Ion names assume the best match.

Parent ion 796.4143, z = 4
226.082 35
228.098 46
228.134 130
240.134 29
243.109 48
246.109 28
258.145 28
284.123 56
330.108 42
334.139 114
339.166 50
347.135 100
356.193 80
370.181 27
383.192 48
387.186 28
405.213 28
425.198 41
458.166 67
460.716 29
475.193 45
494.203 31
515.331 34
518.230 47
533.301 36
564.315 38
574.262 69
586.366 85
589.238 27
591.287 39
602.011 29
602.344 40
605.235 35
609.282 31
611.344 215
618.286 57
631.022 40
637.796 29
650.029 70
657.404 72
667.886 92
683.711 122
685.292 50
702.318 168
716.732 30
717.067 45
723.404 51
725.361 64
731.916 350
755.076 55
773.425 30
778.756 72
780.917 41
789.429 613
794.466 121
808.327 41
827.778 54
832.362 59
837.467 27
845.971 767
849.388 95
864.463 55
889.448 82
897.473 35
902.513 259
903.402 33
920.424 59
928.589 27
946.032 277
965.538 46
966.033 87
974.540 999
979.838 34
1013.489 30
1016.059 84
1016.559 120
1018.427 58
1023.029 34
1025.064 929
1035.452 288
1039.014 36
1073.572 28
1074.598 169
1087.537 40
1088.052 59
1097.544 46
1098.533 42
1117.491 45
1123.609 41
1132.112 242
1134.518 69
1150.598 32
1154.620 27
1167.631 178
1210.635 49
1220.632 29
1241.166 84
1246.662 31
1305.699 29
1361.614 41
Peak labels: 515.331 -> y5, 586.366 -> y6, 657.404 -> y7, 794.466 -> y8, 533.301 -> y10 2+, 611.344 -> y12 2+, 667.886 -> y13 2+, 731.916 -> y14 2+, 789.429 -> y15 2+, 845.971 -> y16 2+, 564.315 -> y16 3+, 902.513 -> y17 2+, 602.011 -> y17 3+, 946.032 -> y18 2+, 631.022 -> y18 3+, 974.540 -> y19 2+, 650.029 -> y19 3+, 1025.064 -> y20 2+, 683.711 -> y20 3+, 1074.598 -> y21 2+, 716.732 -> y21 3+, 1132.112 -> y22 2+, 755.076 -> y22 3+, 1167.631 -> y23 2+, 778.756 -> y23 3+, 1241.166 -> y24 2+, 827.778 -> y24 3+, 228.134 -> b2, 356.193 -> b3, 574.262 -> b4, 702.318 -> b5, 849.388 -> b6, 920.424 -> b7, 1035.452 -> b8, 1134.518 -> b9, 602.344 -> y12-H2O 2+, 723.404 -> y14-NH3 2+, 780.917 -> y15-NH3 2+, 965.538 -> y19-H2O 2+, 966.033 -> y19-NH3 2+, 1016.059 -> y20-H2O 2+, 1016.559 -> y20-NH3 2+, 339.166 -> b3-NH3, 685.292 -> b5-NH3, 832.362 -> b6-NH3, 903.402 -> b7-NH3, 1018.427 -> b8-NH3, 1117.491 -> b9-NH3, 1361.614 -> b12-H2O, 228.098 -> int(TGS-H2O), 240.134 -> int(VTG-H2O), 243.109 -> int(NQ), 246.109 -> int(TGS), 258.145 -> int(VTG), 334.139 -> int(FAD), 347.135 -> int(QW(diox)), 387.186 -> int(ADVT), 475.193 -> int(QW(diox)Q), 494.203 -> int(W(diox)QF), 589.238 -> int(NQW(diox)Q), 717.067 -> y21 3+ iso1
Likeliest peptide: LNQW(diox)QFADVTGSLIDQLGVRDHAAGVALR (90%)
Elemental formula: C139H220N42O44; Intensity explained: 84%; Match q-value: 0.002; Protein: Alkyl hydroperoxide reductase C (H16_A1460, Q0KBM6); Location: 102-130; Protein's organism: Cupriavidus necator

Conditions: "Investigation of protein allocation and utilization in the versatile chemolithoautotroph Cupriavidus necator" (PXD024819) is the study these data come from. Organism: Cupriavidus necator H16. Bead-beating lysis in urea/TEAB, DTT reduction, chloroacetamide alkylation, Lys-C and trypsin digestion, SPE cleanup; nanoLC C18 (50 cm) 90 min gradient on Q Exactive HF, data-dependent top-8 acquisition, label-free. Experimental condition: strain: H16 (DSM 428); genome: GCA_000009285.2; material: whole cells; setting: chemostat steady state; medium: minimal medium, ammonium limitation (fructose carbon source); dilution rate: 0.25 per hour. The proteins were cleaved with trypsin. The mass spectrometer used was Q Exactive HF, with HCD as the fragmentation method.